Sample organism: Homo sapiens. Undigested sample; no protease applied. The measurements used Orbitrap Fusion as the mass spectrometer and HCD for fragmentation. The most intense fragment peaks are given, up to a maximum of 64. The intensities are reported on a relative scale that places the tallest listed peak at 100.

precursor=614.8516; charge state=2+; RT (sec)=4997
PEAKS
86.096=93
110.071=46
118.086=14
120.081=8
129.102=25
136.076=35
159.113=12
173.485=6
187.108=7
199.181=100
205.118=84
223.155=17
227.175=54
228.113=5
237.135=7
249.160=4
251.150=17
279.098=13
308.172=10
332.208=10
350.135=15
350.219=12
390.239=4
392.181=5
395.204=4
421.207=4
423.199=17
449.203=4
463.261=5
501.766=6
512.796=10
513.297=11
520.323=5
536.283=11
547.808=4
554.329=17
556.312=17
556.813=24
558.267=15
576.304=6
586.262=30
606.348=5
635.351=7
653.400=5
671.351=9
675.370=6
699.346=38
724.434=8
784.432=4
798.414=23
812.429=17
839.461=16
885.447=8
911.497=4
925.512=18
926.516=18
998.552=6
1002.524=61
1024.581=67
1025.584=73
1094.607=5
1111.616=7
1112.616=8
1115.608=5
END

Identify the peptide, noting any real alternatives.
LLYDAVHIVSV
Confidence: 99%

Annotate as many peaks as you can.
86.10 → imm L/I
110.07 → imm H
118.09 → y1
136.08 → imm Y
187.11 → y2-H2O
199.18 → a2
205.12 → y2
223.16 → HI-CO internal
227.18 → b2
237.14 → VH internal
251.15 → HI internal
279.10 → YD internal
308.17 → AVH internal
350.14 → YDA internal
350.22 → VHI internal
390.24 → b3
392.18 → LYD internal
423.20 → DAVH internal
449.20 → YDAV internal
463.26 → b8++
501.77 → y9++
512.80 → b9++
513.30 → b9++ iso1
554.33 → y5
556.31 → b10++
576.30 → b5
653.40 → y6
675.37 → b6
724.43 → y7
784.43 → a7
812.43 → b7
839.46 → y8
925.51 → b8
926.52 → b8 iso1
1002.52 → y9
1024.58 → b9
1025.58 → b9 iso1
1111.62 → b10
1112.62 → b10 iso1
1115.61 → y10